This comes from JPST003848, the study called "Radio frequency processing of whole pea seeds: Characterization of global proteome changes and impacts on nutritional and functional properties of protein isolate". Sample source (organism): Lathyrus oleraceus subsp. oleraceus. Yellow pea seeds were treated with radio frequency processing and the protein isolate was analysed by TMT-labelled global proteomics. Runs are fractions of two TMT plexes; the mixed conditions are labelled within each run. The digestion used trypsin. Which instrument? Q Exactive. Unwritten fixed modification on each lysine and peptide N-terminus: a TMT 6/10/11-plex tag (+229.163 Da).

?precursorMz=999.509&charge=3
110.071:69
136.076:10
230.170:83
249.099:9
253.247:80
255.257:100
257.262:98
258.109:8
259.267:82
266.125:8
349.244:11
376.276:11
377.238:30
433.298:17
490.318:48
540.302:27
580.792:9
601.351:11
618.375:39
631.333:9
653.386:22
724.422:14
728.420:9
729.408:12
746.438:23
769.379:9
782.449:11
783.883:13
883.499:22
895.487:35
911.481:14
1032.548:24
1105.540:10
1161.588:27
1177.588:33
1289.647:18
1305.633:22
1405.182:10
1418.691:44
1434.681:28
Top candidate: unknown